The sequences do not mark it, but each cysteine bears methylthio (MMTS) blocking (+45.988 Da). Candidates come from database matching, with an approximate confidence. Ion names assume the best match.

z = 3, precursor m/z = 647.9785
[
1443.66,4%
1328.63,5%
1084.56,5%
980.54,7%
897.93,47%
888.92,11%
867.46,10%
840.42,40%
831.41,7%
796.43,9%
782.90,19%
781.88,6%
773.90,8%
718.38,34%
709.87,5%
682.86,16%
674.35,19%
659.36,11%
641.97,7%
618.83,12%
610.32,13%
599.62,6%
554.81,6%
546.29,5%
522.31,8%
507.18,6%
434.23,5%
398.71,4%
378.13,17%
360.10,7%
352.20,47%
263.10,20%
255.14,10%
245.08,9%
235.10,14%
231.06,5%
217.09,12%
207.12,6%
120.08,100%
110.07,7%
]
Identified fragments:
y2 255.14
y3 352.20
y5 522.31
y6 659.36
y7 796.43
y7^2 398.71
y8 867.46
y8^2 434.23
y9 980.54
y10^2 554.81
y11^2 618.83
y12^2 682.86
y13^2 718.38
y14^2 782.90
y15^2 840.42
y16^2 897.93
b2 263.10
b3 378.13
b4 507.18
y10-NH3^2 546.29
y11-NH3^2 610.32
y12-NH3^2 674.35
y13-NH3^2 709.87
y14-H2O^2 773.90
y15-H2O^2 831.41
y16-H2O^2 888.92
parent-H2O^3 641.97
DE internal 245.08
N(+0.98)DE internal 360.10
imm(H) 110.07
imm(F) 120.08
Proposed sequence: FN(+0.98)DEAQQQLAHHGLPHV - 99%
Elemental formula: C85H124N26O27 | Share of listed intensity explained: 89% | Backbone bonds with an ion: 14 of 16 | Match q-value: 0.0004 | Source protein: Myoglobin-1 (myb-1, G3C8V8) | Precursor neutral mass: 1940.914 Da | Stretches of unproven order: G13-L14, H16-V17

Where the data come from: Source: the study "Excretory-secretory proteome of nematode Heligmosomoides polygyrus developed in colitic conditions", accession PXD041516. Sampled organism(s): Heligmosomoides polygyrus bakeri. Experimental condition: material: excretory-secretory products; time: L4 stage (6 days post infection). Protease: trypsin. The mass spectrometer was LTQ Orbitrap Elite.